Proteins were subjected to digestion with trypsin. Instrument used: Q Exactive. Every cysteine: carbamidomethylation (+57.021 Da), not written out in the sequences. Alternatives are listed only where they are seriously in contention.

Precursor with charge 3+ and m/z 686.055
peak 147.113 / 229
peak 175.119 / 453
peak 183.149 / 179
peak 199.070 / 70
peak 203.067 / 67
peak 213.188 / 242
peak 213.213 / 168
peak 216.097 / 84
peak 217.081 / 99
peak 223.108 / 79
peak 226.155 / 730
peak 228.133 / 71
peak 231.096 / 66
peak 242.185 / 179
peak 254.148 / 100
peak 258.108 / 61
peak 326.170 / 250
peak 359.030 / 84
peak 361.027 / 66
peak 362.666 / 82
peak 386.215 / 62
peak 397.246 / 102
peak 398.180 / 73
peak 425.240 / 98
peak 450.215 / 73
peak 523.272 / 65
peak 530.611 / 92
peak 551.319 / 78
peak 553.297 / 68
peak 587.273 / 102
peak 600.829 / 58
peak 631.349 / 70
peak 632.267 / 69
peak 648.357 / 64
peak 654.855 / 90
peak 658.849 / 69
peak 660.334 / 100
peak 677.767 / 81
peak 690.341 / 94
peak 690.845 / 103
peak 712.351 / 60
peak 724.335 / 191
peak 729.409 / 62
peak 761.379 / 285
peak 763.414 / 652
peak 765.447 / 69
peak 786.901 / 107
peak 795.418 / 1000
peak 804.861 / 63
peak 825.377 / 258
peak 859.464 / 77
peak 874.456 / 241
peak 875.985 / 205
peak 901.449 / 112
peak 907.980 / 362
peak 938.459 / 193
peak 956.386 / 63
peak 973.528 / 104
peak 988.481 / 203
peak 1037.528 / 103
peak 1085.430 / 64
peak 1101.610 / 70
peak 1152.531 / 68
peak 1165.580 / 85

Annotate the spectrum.
  175.119 y1
  242.185 b2
  326.170 internal PID
  362.666 y5^2
  386.215 y3-CH4SO
  425.240 internal PIDV
  450.215 y3
  523.272 y4-CH4SO
  551.319 internal PKPID
  553.297 internal PIDVQ
  587.273 y4
  648.357 y16^3
  660.334 y5-CH4SO
  690.341 y11^2
  690.845 y11^2 isotope
  724.335 y5
  761.379 y6-CH4SO
  763.414 y13-CH4SO^2
  786.901 y13-NH3^2
  795.418 y13^2
  825.377 y6
  859.464 y14^2
  875.985 y15-CH4SO^2
  907.980 y15^2
  938.459 y7
  973.528 y8-CH4SO
  1037.528 y8
  1165.580 y9

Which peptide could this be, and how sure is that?
IKPKPIDVQVITHHM(+15.99)QR
Confidence in the match: confident, 99%